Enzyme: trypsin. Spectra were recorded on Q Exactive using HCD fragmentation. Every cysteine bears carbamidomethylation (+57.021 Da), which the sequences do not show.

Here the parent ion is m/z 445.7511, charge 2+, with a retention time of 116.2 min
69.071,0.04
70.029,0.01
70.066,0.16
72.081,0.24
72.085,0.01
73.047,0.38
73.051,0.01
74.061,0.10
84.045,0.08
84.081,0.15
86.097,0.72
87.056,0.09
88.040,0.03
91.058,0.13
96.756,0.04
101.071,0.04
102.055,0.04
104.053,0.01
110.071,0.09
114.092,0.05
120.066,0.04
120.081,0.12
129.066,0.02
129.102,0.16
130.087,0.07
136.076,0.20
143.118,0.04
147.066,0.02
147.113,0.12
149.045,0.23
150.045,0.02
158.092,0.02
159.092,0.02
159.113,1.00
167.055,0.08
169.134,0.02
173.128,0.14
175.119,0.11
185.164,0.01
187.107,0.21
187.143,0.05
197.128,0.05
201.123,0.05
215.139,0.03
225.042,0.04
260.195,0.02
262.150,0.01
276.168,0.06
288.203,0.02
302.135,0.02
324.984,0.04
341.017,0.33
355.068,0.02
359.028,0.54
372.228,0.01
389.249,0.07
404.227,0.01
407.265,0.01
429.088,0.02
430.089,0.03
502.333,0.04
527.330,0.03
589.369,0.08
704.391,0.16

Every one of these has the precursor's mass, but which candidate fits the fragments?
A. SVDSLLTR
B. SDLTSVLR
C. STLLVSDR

Selected: A, SVDSLLTR.

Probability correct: 99%
Fragment annotation: 72.081 -> Imm-V, 74.061 -> Imm-T, 86.097 -> Imm-L/I, 88.040 -> Imm-D, 158.092 -> y1-NH3, 159.113 -> a2, 173.128 -> internal SL-CO, 175.119 -> y1, 187.107 -> b2, 187.143 -> internal LT-CO, 197.128 -> internal LT-H2O, 201.123 -> internal SL, 215.139 -> internal LT, 276.168 -> y2, 302.135 -> b3, 372.228 -> y3-NH3, 389.249 -> y3, 502.333 -> y4, 589.369 -> y5, 704.391 -> y6